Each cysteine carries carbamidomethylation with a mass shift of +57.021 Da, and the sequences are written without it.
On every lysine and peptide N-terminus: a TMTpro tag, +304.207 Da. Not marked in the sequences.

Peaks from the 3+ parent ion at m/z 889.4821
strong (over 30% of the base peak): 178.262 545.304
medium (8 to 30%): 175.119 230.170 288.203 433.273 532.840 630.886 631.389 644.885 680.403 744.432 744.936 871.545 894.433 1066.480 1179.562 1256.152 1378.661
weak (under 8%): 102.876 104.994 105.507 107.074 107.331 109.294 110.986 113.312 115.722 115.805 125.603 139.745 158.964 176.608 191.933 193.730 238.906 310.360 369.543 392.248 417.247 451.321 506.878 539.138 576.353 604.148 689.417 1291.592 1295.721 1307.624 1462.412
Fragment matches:
y(1) +R: 175.119
y(2) +I: 288.203
y(3) +E: 417.247
y(4) +Q: 545.304
y(7) +AYD: 894.433
y(9) +GD: 1066.480
y(10) +L: 1179.562
y(11) +Q: 1307.624
y(12) +A: 1378.661
b(1) +Q: 433.273
b(4)^2 +KQA: 532.840
b(5)^2 +S: 576.353
b(6)^2 +H: 644.885
b(7)^2 +A: 680.403
b(8)^2 +Q: 744.432
b(8)^2 M+1: 744.936
Best candidate: QKQASHAQLGDAYDQEIR (99%)
Modifications: only the fixed ones; Elemental formula: C102[13C]14H186N30[15N]4O37; Calculated monoisotopic mass: 2665.4069 Da; Intensity explained: 43%; Bonds covered: 12 of 17; From protein: Neurofilament medium polypeptide (Nefm, P08553); Protein positions: 136-153; Species: Mus musculus; Stretches of unproven order: K2-A4, G10-D11, A12-D14

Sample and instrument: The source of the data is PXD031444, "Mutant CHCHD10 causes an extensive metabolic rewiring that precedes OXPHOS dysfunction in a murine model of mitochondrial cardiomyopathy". The biological source of the sample is Mus musculus. Sample details: material: heart. Digestion: trypsin. Fragmentation was carried out by HCD, with Orbitrap Fusion Lumos as the instrument.